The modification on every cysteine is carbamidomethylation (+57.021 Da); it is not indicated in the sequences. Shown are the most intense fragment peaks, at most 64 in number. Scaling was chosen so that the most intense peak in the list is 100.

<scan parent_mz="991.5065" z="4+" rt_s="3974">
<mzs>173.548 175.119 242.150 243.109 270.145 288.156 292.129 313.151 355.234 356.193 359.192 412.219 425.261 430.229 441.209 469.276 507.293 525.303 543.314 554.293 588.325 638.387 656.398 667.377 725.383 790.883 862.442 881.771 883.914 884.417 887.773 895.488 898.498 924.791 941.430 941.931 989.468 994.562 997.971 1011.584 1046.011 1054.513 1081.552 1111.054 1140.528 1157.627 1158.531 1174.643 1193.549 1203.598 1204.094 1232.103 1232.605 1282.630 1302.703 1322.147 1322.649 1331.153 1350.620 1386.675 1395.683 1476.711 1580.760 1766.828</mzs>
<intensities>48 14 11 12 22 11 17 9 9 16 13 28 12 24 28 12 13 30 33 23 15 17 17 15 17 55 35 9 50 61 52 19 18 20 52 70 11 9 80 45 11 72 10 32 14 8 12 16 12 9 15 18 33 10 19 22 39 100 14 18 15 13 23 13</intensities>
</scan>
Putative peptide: STVAALLQNLYQPTGGQLLLDGEPLTEYDHHYLHR - confident
PTMs: none; Calculated monoisotopic mass: 3961.9963 Da; Precursor mass error: +0.2 ppm; Explained intensity: 87%; Bond coverage: 24 of 34; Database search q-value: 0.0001; Source protein: Antigen peptide transporter 2 (Tap2, P36371); Residues: 509-543; Residues the ladder does not order: S1-V3, Q8-N9, G16-Q17, G22-E23, P24-E27, Y28-D29, L33-H34
Marked peaks: 175.119 = y(1), 242.150 = internal-LQ, 243.109 = internal-QN, 270.145 = b(3)-18, 288.156 = b(3), 292.129 = internal-YQ, 313.151 = internal-PTGG, 355.234 = internal-LLQ, 356.193 = internal-LQN, 359.192 = b(4), 412.219 = b(5)-18, 425.261 = y(3), 430.229 = b(5), 441.209 = internal-PTGGQ, 469.276 = internal-LLQN, 525.303 = b(6)-18, 543.314 = b(6), 554.293 = internal-PTGGQL, 588.325 = y(4), 638.387 = b(7)-18, 656.398 = b(7), 725.383 = y(5), 790.883 = y(12)^2, 862.442 = y(6), 883.914 = y(14)^2, 884.417 = y(14)^2 M+1, 887.773 = y(23)^3, 898.498 = b(9), 941.430 = y(15)^2, 941.931 = y(15)^2 M+1, 994.562 = b(10)-17, 997.971 = y(16)^2, 1011.584 = b(10), 1054.513 = y(17)^2, 1111.054 = y(18)^2, 1140.528 = y(8), 1157.627 = b(11)-17, 1174.643 = b(11), 1203.598 = y(20)^2, 1204.094 = y(20)^2 M+1, 1232.103 = y(21)^2, 1232.605 = y(21)^2 M+1, 1282.630 = y(22)^2, 1302.703 = b(12), 1322.147 = y(23)-18^2, 1322.649 = y(23)-17^2, 1331.153 = y(23)^2, 1386.675 = y(24)-17^2, 1476.711 = y(25)^2, 1580.760 = y(12), 1766.828 = y(14)

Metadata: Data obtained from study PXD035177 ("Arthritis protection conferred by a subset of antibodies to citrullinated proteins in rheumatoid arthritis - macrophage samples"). The sample was sourced from Mus musculus. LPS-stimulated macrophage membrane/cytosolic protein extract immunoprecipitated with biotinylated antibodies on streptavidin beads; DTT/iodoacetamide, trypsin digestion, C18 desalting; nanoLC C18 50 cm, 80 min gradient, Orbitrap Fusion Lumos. Sample conditions: material: macrophage protein extract; treatment: LPS stimulation overnight; dose: 500 ng/ml LPS; extract: immunoprecipitation with biotinylated monoclonal antibody. The sample was digested using trypsin. Note that the data were acquired on Orbitrap Fusion Lumos with HCD fragmentation.